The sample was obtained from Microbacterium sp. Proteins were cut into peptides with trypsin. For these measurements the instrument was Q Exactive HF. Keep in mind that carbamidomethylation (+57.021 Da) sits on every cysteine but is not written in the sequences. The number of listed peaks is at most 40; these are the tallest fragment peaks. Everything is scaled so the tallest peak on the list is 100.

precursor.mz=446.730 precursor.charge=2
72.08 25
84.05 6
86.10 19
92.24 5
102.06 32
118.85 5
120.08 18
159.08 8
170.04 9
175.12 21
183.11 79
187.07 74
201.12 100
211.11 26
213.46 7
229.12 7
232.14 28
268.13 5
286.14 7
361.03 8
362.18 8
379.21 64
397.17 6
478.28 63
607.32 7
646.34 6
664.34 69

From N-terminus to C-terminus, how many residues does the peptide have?
Peptide length = 8 residues.

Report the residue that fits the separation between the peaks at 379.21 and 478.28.
Gap of 99.07 observed, consistent with residue mass 99.07 for valine (V).

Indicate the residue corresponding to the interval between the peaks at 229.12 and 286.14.
Between the peaks lies a gap of 57.02, matching glycine (G), for which the residue mass is 57.02.

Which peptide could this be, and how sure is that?
EVGEVFGR (99%)

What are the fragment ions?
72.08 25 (imm(V))
84.05 6 (imm(E-H2O))
86.10 19 (?)
92.24 5 (?)
102.06 32 (a1)
118.85 5 (?)
120.08 18 (imm(F))
159.08 8 (int GE-CO)
170.04 9 (?)
175.12 21 (y1)
183.11 79 (?)
187.07 74 (int GE)
201.12 100 (a2)
211.11 26 (b2-H2O)
213.46 7 (?)
229.12 7 (b2)
232.14 28 (y2)
268.13 5 (b3-H2O)
286.14 7 (b3)
361.03 8 (?)
362.18 8 (y3-NH3)
379.21 64 (y3)
397.17 6 (b4-H2O)
478.28 63 (y4)
607.32 7 (y5)
646.34 6 (y6-H2O)
664.34 69 (y6)

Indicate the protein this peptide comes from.
N-dimethylarginine dimethylaminohydrolase (PWF71_15040, A0AAJ6AMG6, Microbacterium maritypicum), residues 157 to 164; the same sequence is also encoded elsewhere (other genes: 2).

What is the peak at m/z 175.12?
At m/z 175.12 the ion is y1, which denotes the last residue (R), charge 1+.

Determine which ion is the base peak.
What appears at m/z 201.12 is a2, namely the first 2 residues (EV), charge 1+, minus CO.